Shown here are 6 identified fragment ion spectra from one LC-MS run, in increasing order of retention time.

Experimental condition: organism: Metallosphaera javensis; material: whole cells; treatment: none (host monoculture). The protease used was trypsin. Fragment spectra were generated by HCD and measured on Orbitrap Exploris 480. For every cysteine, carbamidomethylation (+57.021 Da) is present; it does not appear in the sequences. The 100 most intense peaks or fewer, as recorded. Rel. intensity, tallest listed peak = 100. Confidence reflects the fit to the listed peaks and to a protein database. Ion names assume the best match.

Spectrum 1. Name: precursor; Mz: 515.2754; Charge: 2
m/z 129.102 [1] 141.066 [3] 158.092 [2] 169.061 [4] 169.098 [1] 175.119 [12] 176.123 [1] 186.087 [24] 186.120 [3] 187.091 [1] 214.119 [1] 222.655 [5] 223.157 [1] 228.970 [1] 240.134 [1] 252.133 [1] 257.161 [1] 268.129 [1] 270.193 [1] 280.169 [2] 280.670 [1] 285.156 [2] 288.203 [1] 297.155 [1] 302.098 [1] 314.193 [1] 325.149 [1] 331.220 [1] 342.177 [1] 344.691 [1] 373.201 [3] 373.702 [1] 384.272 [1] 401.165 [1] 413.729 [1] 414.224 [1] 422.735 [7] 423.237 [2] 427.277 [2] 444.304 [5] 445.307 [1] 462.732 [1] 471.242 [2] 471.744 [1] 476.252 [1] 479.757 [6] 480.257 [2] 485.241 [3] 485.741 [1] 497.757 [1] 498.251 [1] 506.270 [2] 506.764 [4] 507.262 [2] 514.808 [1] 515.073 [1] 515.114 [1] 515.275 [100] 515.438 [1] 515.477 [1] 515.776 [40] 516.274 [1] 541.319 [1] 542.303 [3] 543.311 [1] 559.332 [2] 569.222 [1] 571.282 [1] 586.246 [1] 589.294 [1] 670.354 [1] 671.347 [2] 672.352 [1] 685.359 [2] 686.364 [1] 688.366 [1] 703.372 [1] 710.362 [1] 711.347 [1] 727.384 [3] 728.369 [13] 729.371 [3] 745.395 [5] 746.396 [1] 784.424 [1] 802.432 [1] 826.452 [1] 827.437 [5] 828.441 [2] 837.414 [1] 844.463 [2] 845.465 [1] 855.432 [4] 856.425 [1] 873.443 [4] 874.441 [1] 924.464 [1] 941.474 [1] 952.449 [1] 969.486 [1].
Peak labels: 175.119 [y1 +R]; 331.220 [y2 +R]; 444.304 [y3 +L]; 559.332 [y4 +D]; 280.169 [y4^2+]; 344.691 [y5^2+ +E]; 745.395 [y6 +G]; 373.201 [y6^2+]; 844.463 [y7 +V]; 422.735 [y7^2+]; 479.757 [y8^2+ +N]; 186.087 [b2 +AN]; 285.156 [b3 +V]; 342.177 [b4 +G]; 586.246 [b6 +ED]; 855.432 [b8 +LR]; 314.193 [y2-NH3]; 427.277 [y3-NH3]; 541.319 [y4-H2O]; 542.303 [y4-NH3]; 671.347 [y5-NH3]; 727.384 [y6-H2O]; 728.369 [y6-NH3]; 826.452 [y7-H2O]; 827.437 [y7-NH3]; 413.729 [y7-H2O^2+]; 414.224 [y7-NH3^2+]; 941.474 [y8-NH3]; 471.242 [y8-NH3^2+]; 169.061 [b2-NH3]; 268.129 [b3-NH3]; 325.149 [b4-NH3]; 569.222 [b6-NH3]; 837.414 [b8-H2O]; 158.092 [a2]; 257.161 [a3]; 506.270 [precursor-H2O^2+]; 506.764 [precursor-NH3^2+]; 515.275 [precursor^2+]; 214.119 [internal-NV]; 270.193 [internal-LR]; 302.098 [internal-GED]; 401.165 [internal-VGED]; 176.123 [y1 M+1]; 187.091 [b2 M+1]; 280.670 [y4^2+ M+1]; 373.702 [y6^2+ M+1]; 423.237 [y7^2+ M+1]; 445.307 [y3 M+1]; 471.744 [y8-NH3^2+ M+1]; 480.257 [y8^2+ M+1]; 507.262 [precursor-NH3^2+ M+1]; 515.776 [precursor^2+ M+1]; 516.274 [precursor^2+ M+2]; 543.311 [y4-NH3 M+1]; 672.352 [y5-NH3 M+1]; 729.371 [y6-NH3 M+1]; 746.396 [y6 M+1]; 828.441 [y7-NH3 M+1]; 845.465 [y7 M+1]
Potential peptides:
1. ANVGEDLRR: 99%
Error: -0.1 ppm
Peptide ends: one end was not made by the enzyme

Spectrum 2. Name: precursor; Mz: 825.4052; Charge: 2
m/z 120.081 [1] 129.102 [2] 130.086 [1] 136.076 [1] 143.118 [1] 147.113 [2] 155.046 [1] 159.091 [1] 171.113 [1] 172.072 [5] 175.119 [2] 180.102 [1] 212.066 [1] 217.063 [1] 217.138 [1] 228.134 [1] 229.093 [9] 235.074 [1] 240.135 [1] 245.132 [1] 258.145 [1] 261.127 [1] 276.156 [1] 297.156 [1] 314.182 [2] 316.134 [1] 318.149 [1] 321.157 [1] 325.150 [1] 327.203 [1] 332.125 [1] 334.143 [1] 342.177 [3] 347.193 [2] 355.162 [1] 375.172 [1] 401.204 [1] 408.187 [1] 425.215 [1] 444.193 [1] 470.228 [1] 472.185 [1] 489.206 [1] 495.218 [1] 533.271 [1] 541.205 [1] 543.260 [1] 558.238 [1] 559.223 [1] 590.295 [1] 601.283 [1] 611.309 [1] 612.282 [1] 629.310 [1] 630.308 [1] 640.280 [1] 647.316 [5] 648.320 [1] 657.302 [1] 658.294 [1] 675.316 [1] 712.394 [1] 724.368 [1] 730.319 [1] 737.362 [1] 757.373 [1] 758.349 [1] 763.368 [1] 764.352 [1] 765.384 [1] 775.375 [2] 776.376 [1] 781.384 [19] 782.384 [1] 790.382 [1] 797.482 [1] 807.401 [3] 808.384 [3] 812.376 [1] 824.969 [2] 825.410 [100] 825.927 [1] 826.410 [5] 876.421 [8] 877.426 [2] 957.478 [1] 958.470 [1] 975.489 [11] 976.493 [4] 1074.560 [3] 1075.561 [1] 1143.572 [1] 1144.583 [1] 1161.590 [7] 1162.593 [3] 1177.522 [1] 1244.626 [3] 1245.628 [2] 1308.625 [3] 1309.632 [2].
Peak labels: 147.113 [y1 +K]; 276.156 [y2 +E]; 347.193 [y3 +A]; 533.271 [y4 +W]; 590.295 [y5 +G]; 647.316 [y6 +G]; 775.375 [y7 +Q]; 876.421 [y8 +T]; 975.489 [y9 +V]; 172.072 [b2 +NG]; 229.093 [b3 +G]; 342.177 [b4 +I]; 129.102 [y1-H2O]; 130.086 [y1-NH3]; 258.145 [y2-H2O]; 629.310 [y6-H2O]; 758.349 [y7-NH3]; 957.478 [y9-H2O]; 958.470 [y9-NH3]; 155.046 [b2-NH3]; 212.066 [b3-NH3]; 325.150 [b4-NH3]; 314.182 [a4]; 143.118 [internal-GI-CO]; 171.113 [internal-GI]; 217.138 [internal-IM-CO]; 228.134 [internal-GGI]; 245.132 [internal-IM]; 159.091 [Imm-W]; 630.308 [y6-H2O M+1]; 648.320 [y6 M+1]; 776.376 [y7 M+1]; 877.426 [y8 M+1]; 976.493 [y9 M+1]
Potential peptides:
1. NGGIMSLVTQGGWAEK via the M+2 peak: 90%

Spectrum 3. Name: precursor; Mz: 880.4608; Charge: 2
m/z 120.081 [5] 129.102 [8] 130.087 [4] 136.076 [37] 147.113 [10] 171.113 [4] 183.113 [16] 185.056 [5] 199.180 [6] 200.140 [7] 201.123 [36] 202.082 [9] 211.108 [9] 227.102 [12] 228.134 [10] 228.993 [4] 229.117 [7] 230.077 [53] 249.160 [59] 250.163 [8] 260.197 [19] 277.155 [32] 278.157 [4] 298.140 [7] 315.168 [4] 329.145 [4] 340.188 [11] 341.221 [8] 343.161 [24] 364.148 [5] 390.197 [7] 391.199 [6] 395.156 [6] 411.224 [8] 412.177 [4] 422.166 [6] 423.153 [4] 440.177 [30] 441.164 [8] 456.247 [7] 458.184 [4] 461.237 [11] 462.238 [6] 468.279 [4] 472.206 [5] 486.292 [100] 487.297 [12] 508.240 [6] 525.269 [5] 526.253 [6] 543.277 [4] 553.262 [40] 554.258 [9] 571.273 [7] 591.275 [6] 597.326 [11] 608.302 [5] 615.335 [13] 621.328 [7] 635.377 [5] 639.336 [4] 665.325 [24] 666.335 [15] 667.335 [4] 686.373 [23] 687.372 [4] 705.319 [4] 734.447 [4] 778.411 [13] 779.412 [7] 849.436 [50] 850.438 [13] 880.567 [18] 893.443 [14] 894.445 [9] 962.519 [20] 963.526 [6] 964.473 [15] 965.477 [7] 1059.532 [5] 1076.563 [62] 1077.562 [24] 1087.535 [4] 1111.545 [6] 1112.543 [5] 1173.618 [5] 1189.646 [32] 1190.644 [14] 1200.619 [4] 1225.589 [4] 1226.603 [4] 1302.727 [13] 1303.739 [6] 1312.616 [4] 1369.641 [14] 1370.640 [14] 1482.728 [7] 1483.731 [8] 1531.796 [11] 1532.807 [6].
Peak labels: 147.113 [y1 +K]; 260.197 [y2 +L]; 486.292 [y4 +PE]; 615.335 [y5 +E]; 686.373 [y6 +A]; 849.436 [y7 +Y]; 962.519 [y8 +I]; 1076.563 [y9 +N]; 1189.646 [y10 +I]; 1302.727 [y11 +L]; 1531.796 [y13 +NN[Deamidated]]; 229.117 [b2 +EV]; 343.161 [b3 +N]; 458.184 [b4 +N[Deamidated]]; 571.273 [b5 +L]; 129.102 [y1-H2O]; 130.087 [y1-NH3]; 468.279 [y4-H2O]; 597.326 [y5-H2O]; 1059.532 [y9-NH3]; 211.108 [b2-H2O]; 440.177 [b4-H2O]; 441.164 [b4-NH3]; 553.262 [b5-H2O]; 201.123 [a2]; 315.168 [a3]; 543.277 [a5]; 200.140 [internal-IN-CO]; 202.082 [internal-NN[Deamidated]-CO]; 227.102 [internal-EP]; 228.134 [internal-IN]; 230.077 [internal-NN[Deamidated]]; 249.160 [internal-IY-CO]; 277.155 [internal-IY]; 298.140 [internal-AEP]; 329.145 [internal-VNN[Deamidated]]; 340.188 [internal-PEL]; 341.221 [internal-LIN]; 364.148 [internal-YAE]; 391.199 [internal-NIY]; 456.247 [internal-NN[Deamidated]LI]; 462.238 [internal-NIYA]; 136.076 [Imm-Y]; 250.163 [internal-IY-CO M+1]; 278.157 [internal-IY M+1]; 487.297 [y4 M+1]; 687.372 [y6 M+1]; 850.438 [y7 M+1]; 963.526 [y8 M+1]; 1077.562 [y9 M+1]; 1190.644 [y10 M+1]; 1303.739 [y11 M+1]; 1532.807 [y13 M+1]
Potential peptides:
1. EVNN[Deamidated]LINIYAEPELK: 95%
Error: +1.7 ppm

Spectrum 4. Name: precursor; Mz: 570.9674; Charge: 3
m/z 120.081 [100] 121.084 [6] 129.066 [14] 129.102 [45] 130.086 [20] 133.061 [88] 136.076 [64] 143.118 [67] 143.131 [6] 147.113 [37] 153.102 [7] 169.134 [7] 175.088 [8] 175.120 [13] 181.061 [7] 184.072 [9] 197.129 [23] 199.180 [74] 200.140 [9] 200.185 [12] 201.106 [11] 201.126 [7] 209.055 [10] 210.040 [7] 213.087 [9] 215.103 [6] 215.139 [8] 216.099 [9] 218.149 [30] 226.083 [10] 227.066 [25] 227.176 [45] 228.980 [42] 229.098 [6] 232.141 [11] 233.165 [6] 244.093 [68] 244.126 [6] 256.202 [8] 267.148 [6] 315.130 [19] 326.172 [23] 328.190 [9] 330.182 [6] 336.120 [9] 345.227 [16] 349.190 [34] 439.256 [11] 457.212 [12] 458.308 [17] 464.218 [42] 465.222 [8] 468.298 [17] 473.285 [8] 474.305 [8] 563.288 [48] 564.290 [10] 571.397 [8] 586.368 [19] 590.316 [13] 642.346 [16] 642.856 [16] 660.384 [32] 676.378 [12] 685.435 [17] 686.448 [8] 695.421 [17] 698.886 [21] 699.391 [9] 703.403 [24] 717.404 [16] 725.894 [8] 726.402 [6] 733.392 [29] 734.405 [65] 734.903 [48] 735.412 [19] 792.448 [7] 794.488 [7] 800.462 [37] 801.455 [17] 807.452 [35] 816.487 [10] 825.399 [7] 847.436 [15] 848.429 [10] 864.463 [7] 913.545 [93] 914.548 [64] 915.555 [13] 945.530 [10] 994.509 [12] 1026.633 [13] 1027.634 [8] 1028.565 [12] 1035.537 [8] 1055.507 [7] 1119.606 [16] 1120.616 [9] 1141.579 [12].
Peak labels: 147.113 [y1 +K]; 218.149 [y2 +A]; 349.190 [y3 +M]; 464.218 [y4 +D]; 563.288 [y5 +V]; 676.378 [y6 +L]; 733.392 [y7 +G]; 847.436 [y8 +N]; 994.509 [y9 +F]; 1141.579 [y10 +F]; 642.346 [y11^2+ +K[Methyl]]; 698.886 [y12^2+ +L]; 734.405 [y13^2+ +A]; 244.093 [b2 +DQ]; 315.130 [b3 +A]; 717.404 [b6 +LK[Methyl]F]; 864.463 [b7 +F]; 1035.537 [b9 +NG]; 129.102 [y1-H2O]; 130.086 [y1-NH3]; 200.140 [y2-H2O]; 201.126 [y2-NH3]; 725.894 [y13-NH3^2+]; 226.083 [b2-H2O]; 227.066 [b2-NH3]; 216.099 [a2]; 328.190 [internal-LVD]; 474.305 [internal-ALK[Methyl]F]; 120.081 [Imm-F]; 121.084 [Imm-F M+1]; 465.222 [y4 M+1]; 564.290 [y5 M+1]; 699.391 [y12^2+ M+1]; 726.402 [y13-NH3^2+ M+1]; 734.903 [y13^2+ M+1]
Potential peptides:
1. DQALK[Methyl]FFNGLVDMAK: 90%
Error: -0.4 ppm

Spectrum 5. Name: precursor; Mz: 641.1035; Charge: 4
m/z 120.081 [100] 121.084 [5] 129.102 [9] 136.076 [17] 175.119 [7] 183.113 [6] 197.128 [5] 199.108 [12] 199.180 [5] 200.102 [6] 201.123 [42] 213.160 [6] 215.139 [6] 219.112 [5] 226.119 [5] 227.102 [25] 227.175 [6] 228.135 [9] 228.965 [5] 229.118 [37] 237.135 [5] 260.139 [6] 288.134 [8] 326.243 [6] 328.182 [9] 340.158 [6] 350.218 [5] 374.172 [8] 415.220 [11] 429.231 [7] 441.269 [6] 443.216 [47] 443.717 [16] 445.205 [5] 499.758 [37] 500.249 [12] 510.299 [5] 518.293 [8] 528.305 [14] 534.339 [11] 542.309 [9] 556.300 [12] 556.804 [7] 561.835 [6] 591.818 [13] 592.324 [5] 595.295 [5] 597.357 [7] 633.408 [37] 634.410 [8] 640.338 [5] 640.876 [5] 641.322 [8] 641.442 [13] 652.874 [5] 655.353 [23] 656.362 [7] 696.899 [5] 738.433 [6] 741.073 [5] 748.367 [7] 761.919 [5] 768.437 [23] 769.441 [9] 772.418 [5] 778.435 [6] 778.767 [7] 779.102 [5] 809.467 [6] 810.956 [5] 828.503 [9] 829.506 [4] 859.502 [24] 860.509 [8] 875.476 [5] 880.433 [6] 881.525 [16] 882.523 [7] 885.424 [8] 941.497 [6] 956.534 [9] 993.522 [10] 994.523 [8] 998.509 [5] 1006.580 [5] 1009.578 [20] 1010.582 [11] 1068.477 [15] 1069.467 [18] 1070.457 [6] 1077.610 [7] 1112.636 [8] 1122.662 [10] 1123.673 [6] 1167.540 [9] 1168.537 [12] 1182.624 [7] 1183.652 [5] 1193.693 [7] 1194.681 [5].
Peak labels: 175.119 [y1 +R]; 518.293 [y4 +ELT]; 655.353 [y5 +H]; 328.182 [y5^2+]; 768.437 [y6 +I]; 881.525 [y7 +I]; 441.269 [y7^2+]; 1009.578 [y8 +Q]; 1122.662 [y9 +L]; 561.835 [y9^2+]; 1193.693 [y10 +A]; 597.357 [y10^2+]; 696.899 [y12^2+ +AQ]; 810.956 [y14^2+ +VE]; 875.476 [y15^2+ +E]; 778.435 [y20^3+]; 229.118 [b2 +VQ[Deamidated]]; 941.497 [b8]; 652.874 [y11-NH3^2+]; 201.123 [a2]; 656.362 [y5 M+1]; 769.441 [y6 M+1]; 778.767 [y20^3+ M+1]; 779.102 [y20^3+ M+2]; 882.523 [y7 M+1]; 1010.582 [y8 M+1]; 1123.673 [y9 M+1]
Potential peptides:
1. VQ[Deamidated]IDINKEVEAQALQIIHELTR: 95%
Error: -0.5 ppm

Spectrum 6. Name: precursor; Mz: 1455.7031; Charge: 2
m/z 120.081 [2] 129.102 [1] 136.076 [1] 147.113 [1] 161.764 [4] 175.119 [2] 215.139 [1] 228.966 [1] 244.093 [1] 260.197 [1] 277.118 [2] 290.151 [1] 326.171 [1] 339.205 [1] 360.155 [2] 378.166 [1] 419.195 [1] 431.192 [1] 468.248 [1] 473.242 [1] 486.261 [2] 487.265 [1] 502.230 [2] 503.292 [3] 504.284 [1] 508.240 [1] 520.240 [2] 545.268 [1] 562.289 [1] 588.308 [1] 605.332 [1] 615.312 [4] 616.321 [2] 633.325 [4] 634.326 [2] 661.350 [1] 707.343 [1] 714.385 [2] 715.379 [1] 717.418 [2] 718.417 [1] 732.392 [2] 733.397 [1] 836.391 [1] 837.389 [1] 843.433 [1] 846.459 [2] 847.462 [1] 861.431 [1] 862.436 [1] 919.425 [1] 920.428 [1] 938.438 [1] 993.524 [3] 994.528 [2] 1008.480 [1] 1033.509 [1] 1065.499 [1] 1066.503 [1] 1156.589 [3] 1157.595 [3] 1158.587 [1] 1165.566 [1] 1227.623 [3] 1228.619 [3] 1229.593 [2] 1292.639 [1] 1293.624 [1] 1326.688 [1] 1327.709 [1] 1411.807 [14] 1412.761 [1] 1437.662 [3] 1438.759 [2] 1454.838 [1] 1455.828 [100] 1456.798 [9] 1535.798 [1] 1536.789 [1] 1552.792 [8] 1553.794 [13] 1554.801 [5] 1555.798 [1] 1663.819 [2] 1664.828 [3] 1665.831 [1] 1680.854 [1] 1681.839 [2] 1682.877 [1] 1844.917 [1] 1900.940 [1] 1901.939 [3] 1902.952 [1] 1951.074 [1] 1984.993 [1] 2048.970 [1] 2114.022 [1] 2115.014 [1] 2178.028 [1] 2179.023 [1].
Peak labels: 147.113 [y1 +K]; 260.197 [y2 +L]; 717.418 [y6]; 846.459 [y7 +E]; 993.524 [y8 +F]; 1156.589 [y9 +Y]; 1227.623 [y10 +A]; 1326.688 [y11 +V]; 1552.792 [y13 +PE]; 1680.854 [y14 +Q]; 1900.940 [y16 +GY]; 290.151 [b3 +AAF]; 419.195 [b4 +E]; 520.240 [b5 +T]; 633.325 [b6 +L]; 732.392 [b7 +V]; 861.431 [b8 +E]; 1008.480 [b9 +M[Oxidation]]; 1065.499 [b10 +G]; 129.102 [y1-H2O]; 486.261 [y4-NH3]; 1663.819 [y14-NH3]; 502.230 [b5-H2O]; 615.312 [b6-H2O]; 714.385 [b7-H2O]; 843.433 [b8-H2O]; 605.332 [a6]; 326.171 [internal-PEV]; 360.155 [internal-FET-H2O]; 378.166 [internal-FET]; 707.343 [internal-PEVAYF]; 120.081 [Imm-F]; 136.076 [Imm-Y]; 487.265 [y4-NH3 M+1]; 616.321 [b6-H2O M+1]; 634.326 [b6 M+1]; 718.417 [y6 M+1]; 733.397 [b7 M+1]; 847.462 [y7 M+1]; 862.436 [b8 M+1]; 994.528 [y8 M+1]; 1066.503 [b10 M+1]; 1157.595 [y9 M+1]; 1228.619 [y10 M+1]; 1553.794 [y13 M+1]; 1554.801 [y13 M+2]; 1555.798 [y13 M+3]; 1664.828 [y14-NH3 M+1]; 1665.831 [y14-NH3 M+2]; 1901.939 [y16 M+1]; 1902.952 [y16 M+2]
Potential peptides:
1. AAFETLVEM[Oxidation]GYQPEVAYFETINELK via the M+2 peak: 98%